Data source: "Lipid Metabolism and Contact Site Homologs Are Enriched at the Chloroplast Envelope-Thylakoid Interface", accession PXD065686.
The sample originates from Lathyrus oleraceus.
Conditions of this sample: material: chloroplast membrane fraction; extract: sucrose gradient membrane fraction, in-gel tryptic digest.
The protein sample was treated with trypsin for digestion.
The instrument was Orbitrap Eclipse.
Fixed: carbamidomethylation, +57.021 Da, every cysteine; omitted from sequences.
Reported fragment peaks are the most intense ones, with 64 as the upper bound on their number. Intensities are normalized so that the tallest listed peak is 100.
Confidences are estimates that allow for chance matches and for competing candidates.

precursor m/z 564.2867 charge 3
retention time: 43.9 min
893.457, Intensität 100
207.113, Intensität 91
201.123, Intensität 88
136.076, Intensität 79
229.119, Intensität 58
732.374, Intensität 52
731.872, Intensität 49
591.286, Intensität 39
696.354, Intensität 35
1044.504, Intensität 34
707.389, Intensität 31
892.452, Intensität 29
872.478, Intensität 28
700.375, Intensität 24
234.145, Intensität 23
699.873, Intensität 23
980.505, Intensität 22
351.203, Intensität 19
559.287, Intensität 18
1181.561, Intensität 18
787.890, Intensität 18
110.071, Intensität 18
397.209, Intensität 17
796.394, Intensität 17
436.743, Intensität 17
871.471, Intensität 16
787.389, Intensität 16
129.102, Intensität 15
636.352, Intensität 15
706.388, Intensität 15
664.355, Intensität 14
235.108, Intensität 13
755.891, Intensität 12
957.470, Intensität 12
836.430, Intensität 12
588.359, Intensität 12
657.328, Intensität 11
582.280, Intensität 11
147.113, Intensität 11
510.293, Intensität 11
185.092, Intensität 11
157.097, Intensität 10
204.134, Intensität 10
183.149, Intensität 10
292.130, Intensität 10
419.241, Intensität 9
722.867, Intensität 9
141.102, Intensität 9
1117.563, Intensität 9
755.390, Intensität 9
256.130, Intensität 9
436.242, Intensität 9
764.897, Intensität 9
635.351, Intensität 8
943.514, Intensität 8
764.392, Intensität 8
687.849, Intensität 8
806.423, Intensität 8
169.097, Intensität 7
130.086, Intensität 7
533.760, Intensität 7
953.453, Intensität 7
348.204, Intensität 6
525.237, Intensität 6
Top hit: VEAPIHSSNVM[+15.9949]LYSK
Probability correct: 0.99
Mods: oxidation on M11
Elemental formula: C74H119N19O24S
Precursor error: -0.8 ppm
Matched intensity: 59%
Cleavages seen: 11 of 14
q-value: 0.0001
Residues whose order the peaks leave open: S8-V10, L12-Y13
Fragment matches: {"a2": 201.123, "Imm-Y": 136.076, "b2": 229.119, "y13++ 13C": 732.374, "y13++": 731.872, "b11++": 591.286, "y12++": 696.354, "y9": 1044.504, "y13-CH4SO++ 13C": 700.375, "y2": 234.145, "y13-CH4SO++": 699.873, "y9-CH4SO": 980.505, "b11": 1181.561, "y14-H2O++ 13C": 787.890, "Imm-H": 110.071, "b4": 397.209, "y14++": 796.394, "y14-H2O++": 787.389, "y1-H2O": 129.102, "y12-CH4SO++": 664.355, "y8": 957.470, "y5": 657.328, "b11-H2O++": 582.280, "y1": 147.113, "b5": 510.293, "internal APIH": 419.241, "y13-H2O++": 722.867, "internal AP-CO": 141.102, "y10-CH4SO": 1117.563, "y14-CH4SO++ 13C": 764.897, "y14-CH4SO++": 764.392, "internal AP": 169.097, "y1-NH3": 130.086, "internal PIH": 348.204}